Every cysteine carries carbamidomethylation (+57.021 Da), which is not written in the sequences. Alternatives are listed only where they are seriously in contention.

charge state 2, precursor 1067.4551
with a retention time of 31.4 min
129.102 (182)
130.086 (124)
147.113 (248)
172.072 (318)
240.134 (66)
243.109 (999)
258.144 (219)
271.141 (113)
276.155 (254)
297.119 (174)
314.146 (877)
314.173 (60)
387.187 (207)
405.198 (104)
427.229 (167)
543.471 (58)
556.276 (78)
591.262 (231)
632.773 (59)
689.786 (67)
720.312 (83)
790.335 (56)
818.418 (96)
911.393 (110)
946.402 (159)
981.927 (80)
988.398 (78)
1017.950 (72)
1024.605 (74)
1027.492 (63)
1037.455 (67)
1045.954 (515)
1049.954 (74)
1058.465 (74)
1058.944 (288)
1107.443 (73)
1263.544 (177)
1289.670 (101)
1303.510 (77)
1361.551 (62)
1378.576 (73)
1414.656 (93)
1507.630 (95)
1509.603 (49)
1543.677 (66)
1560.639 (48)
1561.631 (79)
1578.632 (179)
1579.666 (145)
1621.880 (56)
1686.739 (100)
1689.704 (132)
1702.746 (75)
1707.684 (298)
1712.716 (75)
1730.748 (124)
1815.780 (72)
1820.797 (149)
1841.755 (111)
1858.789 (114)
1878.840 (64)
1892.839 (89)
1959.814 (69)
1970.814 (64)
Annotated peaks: b(3) (243.109), b(4) (314.146), b(2) (172.072), y(14) (1707.684), p-17^2 (1058.944), y(2) (276.155), y(1) (147.113), y(5) (591.262), y(2)-18 (258.144), y(3)-18 (387.187), y(1)-18 (129.102), y(13) (1578.632), y(10) (1263.544), b(5) (427.229), y(16)^2 (946.402), y(15) (1820.797), y(14)-18 (1689.704), y(1)-17 (130.086), b(17) (1858.789), b(17)-17 (1841.755), y(3) (405.198), y(12) (1507.630), y(6) (720.312), y(17)^2 (981.927), y(13)-17 (1561.631), b(6) (556.276), b(16)-17 (1712.716), p-18^2 (1058.465), y(9) (1107.443), y(11) (1378.576), y(11)^2 (689.786), b(14) (1543.677), b(10) (1027.492), y(11)-17 (1361.551), internal AIE (314.173), y(13)-18 (1560.639)
Proposed sequence: (+43.01)-GAAAIEAEDREEEEGEEEK
P(correct): 99%
Elemental formula: C84H132N24O41
Calculated mass: 2132.8982 Da
Explained intensity: 70%
Bond coverage: 14 of 18
Protein: Piezo-type mechanosensitive ion channel component 1 (PIEZO1, Q92508)
Protein positions: 1885-1903
Species: Homo sapiens
Order taken from the database: G1-A2, G15-E16

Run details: Species sampled: Homo sapiens. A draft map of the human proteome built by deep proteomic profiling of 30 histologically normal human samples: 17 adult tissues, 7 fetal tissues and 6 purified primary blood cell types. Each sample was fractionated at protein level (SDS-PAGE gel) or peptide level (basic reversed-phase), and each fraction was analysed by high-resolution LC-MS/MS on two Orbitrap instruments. Sample details: clinical group: histologically normal; time: adult; material: monocytes; extract: basic reversed-phase peptide fractionation; method: basic reversed-phase fractionation, LTQ Orbitrap Elite; fraction: 16. Proteins were digested with trypsin. Spectra were acquired by HCD fragmentation.